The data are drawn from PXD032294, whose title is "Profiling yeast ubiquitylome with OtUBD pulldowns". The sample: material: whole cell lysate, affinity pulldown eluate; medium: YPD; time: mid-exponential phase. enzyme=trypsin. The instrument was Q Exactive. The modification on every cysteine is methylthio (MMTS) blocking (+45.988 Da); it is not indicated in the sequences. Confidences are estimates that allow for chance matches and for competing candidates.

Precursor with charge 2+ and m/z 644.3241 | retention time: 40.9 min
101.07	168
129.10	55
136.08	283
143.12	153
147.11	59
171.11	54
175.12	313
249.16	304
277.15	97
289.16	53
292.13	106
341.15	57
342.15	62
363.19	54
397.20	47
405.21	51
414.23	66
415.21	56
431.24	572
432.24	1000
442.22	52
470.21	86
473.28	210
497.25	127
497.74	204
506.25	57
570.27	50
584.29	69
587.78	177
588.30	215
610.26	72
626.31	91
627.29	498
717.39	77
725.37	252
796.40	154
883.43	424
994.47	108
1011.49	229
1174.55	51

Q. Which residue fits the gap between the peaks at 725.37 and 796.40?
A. For a gap of 71.03, the match is alanine (A), with residue mass 71.04.

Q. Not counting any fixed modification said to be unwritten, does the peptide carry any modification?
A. Negative.

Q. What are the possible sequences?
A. IYQSAHDAINR 0.99

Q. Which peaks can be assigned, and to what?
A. 101.07 -> Q immonium, 136.08 -> Y immonium, 175.12 -> y1, 249.16 -> a2, 277.15 -> b2, 289.16 -> y2, 292.13 -> internal-YQ, 363.19 -> y6(2+), 405.21 -> b3, 442.22 -> y8(2+), 473.28 -> y4, 497.25 -> y9-H2O(2+), 497.74 -> y9-NH3(2+), 506.25 -> y9(2+), 587.78 -> y10(2+), 588.30 -> y5, 725.37 -> y6, 796.40 -> y7, 883.43 -> y8, 994.47 -> y9-NH3, 1011.49 -> y9, 1174.55 -> y10

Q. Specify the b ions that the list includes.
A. b2 and b3.